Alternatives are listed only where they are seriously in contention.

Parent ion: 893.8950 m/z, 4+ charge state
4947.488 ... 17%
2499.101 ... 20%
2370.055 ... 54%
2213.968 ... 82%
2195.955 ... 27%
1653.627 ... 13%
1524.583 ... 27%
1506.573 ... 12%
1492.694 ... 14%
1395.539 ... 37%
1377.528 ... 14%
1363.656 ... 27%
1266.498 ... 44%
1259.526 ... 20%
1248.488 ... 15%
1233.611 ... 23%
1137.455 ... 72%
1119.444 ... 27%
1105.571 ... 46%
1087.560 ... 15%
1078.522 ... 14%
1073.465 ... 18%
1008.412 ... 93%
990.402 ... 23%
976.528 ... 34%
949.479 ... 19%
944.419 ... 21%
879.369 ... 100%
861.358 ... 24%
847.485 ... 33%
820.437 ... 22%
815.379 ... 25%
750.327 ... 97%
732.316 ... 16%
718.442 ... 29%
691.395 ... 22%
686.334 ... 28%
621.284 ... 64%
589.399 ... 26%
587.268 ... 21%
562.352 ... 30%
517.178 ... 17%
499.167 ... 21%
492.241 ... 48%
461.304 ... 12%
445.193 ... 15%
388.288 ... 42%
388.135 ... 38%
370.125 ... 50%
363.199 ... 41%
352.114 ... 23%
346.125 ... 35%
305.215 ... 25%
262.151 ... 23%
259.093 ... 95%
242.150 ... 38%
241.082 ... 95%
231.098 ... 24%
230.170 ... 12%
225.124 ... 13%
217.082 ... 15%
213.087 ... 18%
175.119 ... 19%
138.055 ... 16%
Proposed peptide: LQSEEVEEEEGVK(tmtpro)EEEEEEEEEEETSR
Estimated probability: 99%
Molecular formula: C138[13C]7H227N33[15N]2O69; Calculated mass: 3571.5505 Da; Precursor error: +0.1 ppm; Explained intensity: 74%; Bonds covered: 20 of 26; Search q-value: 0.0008; Organism: Rattus norvegicus; Measured neutral mass: 3571.551 Da
Matched peaks:
175.119 y1
213.087 internal ET-H2O
217.082 internal SE
225.124 b2-NH3
231.098 internal ET
241.082 internal EE-H2O
242.150 b2
259.093 internal EE
262.151 y2
305.215 tag ion
346.125 internal SEE
363.199 y3
370.125 internal EEE-H2O
388.135 internal EEE
445.193 internal SEEV
492.241 y4
517.178 internal EEEE
562.352 internal K(tmtpro)E
587.268 b5
589.399 internal GVK(tmtpro)
621.284 y5
686.334 b6
691.395 internal K(tmtpro)EE
718.442 internal EGVK(tmtpro)
732.316 y6-H2O
750.327 y6
815.379 b7
820.437 internal K(tmtpro)EEE
861.358 y7-H2O
879.369 y7
944.419 b8
990.402 y8-H2O
1008.412 y8
1073.465 b9
1119.444 y9-H2O
1137.455 y9
1248.488 y10-H2O
1259.526 b11
1266.498 y10
1377.528 y11-H2O
1395.539 y11
1506.573 y12-H2O
1524.583 y12
1653.627 y13

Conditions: Source species: Rattus norvegicus. Recorded for this sample: material: hippocampus; time: young adult (8 weeks old at start); tmt mix: ethanol gavage and water gavage rats; fraction: 10. Proteolytic enzyme: trypsin. Measured on Q Exactive HF.